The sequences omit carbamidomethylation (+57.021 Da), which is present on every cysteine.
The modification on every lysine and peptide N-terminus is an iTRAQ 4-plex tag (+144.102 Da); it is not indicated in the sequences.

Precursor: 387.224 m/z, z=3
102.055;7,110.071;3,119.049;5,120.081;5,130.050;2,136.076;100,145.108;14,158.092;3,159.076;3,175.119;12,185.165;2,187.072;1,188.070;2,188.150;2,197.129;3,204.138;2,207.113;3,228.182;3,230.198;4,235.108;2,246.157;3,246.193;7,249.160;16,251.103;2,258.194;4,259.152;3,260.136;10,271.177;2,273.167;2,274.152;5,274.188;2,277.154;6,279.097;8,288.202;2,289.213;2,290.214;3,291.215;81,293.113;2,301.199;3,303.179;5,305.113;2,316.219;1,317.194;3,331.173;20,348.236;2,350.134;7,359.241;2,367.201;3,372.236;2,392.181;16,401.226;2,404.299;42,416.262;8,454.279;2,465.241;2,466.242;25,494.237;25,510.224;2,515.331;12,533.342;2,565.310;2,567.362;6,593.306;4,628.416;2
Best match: DAYVYLK
ID confidence: 0.98
Other contenders: none close
PTMs: only the fixed ones | Monoisotopic mass: 1158.6528 Da | Intensity explained: 67% | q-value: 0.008 | Protein's organism: Mus musculus | Observed mass: 1158.650 Da | Order taken from the database: none
Marked peaks: imm(Y) at 136.076 | intact tag at 145.108 | int. AY-CO at 207.113 | int. AY at 235.108 | int. YL-CO at 249.160 | b(1)+ at 260.136 | y(1)-NH3+ at 274.188 | int. YL at 277.154 | y(1)+ at 291.215 | a(2)+ at 303.179 | b(2)+ at 331.173 | y(2)+ at 404.299 | a(3)+ at 466.242 | b(3)+ at 494.237 | a(4)+ at 565.310 | y(3)+ at 567.362 | b(4)+ at 593.306

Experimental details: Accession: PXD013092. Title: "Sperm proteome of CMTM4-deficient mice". organism=Mus musculus. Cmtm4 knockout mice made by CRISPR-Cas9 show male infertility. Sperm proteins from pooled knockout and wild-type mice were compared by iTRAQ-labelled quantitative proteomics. Conditions of this sample: material: sperm; itraq mix: Cmtm4 knockout and wild type. The digestion used trypsin. For these measurements the instrument was Q Exactive.